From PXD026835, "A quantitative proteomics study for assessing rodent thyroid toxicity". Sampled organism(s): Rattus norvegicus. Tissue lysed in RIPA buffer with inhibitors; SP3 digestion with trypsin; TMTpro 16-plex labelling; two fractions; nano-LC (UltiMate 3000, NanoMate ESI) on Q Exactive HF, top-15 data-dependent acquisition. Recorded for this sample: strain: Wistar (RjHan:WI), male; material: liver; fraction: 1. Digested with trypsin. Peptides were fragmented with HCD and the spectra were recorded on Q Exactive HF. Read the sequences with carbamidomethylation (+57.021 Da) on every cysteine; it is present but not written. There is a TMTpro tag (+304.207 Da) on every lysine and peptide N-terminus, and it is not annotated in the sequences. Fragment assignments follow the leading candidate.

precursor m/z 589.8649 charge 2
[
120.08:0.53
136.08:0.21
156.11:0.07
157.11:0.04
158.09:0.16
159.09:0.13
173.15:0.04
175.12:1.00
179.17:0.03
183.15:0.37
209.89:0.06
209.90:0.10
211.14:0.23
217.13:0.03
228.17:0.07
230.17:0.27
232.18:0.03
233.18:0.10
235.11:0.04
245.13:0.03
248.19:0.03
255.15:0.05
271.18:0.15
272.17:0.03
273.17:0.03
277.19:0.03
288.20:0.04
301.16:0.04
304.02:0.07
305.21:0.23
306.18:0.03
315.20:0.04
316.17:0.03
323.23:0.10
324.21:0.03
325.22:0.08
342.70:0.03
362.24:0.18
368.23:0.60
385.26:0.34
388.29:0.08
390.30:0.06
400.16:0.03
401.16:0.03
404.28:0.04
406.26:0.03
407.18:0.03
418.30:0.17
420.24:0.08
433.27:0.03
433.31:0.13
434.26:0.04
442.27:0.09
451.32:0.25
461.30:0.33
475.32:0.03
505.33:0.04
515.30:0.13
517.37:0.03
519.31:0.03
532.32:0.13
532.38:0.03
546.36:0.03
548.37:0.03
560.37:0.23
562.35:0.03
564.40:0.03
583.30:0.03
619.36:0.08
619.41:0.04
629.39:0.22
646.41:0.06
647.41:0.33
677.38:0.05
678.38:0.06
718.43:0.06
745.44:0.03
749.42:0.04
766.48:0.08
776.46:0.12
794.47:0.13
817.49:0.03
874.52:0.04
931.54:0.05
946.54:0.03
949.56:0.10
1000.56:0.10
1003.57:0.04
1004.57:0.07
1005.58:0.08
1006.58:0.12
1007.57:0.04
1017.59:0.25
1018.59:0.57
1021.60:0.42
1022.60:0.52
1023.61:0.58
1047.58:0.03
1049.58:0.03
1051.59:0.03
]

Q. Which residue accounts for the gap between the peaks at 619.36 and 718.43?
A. A difference of 99.07 is observed; it matches valine (V), residue mass 99.07.

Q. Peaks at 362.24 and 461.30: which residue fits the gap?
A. Here the gap is 99.06, a match for valine (V) with its residue mass of 99.07.

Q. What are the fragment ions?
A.
175.12: y1+
288.20: y2+
385.26: y3+
532.32: y4+
619.36: y5+
718.43: y6+
817.49: y7+
362.24: b1+
461.30: b2+
560.37: b3+
647.41: b4+
794.47: b5+
157.11: y1-H2O+
158.09: y1-NH3+
271.18: y2-NH3+
368.23: y3-NH3+
515.30: y4-NH3+
629.39: b4-H2O+
776.46: b5-H2O+
433.31: a2+
532.38: a3+
619.41: a4+
766.48: a5+
183.15: internal-PI-CO
211.14: internal-PI
217.13: internal-FP-CO
235.11: internal-SF
245.13: internal-FP
120.08: F immonium
305.21: tag ion

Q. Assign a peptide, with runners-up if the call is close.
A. GVVSFPIR
Chance of being right: 99%